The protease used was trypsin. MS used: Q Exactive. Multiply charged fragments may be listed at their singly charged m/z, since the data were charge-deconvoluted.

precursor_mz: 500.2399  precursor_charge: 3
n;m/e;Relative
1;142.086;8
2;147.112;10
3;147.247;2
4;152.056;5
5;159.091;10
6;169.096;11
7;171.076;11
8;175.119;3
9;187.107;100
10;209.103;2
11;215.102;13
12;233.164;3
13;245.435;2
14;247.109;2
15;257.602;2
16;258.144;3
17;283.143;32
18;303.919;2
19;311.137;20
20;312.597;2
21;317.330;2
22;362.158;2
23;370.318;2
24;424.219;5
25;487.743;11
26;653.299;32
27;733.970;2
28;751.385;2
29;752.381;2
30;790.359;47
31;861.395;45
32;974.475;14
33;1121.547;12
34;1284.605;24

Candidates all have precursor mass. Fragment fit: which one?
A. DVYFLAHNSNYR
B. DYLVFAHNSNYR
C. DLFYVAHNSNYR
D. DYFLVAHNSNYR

Answer: A
Matched b and y ions stand at 9 for A, 4 for B, 4 for C and 4 for D.

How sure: 0.99
Marked peaks:
* 187.11 = a2
* 790.36 = y6
* 861.40 = y7
* 653.30 = y5
* 283.14 = int(YF-CO)
* 1284.61 = y10
* 311.14 = int(YF)
* 974.48 = y8
* 215.10 = b2
* 1121.55 = y9
* 487.74 = y8 2+
* 175.12 = y1
* 209.10 = int(AH)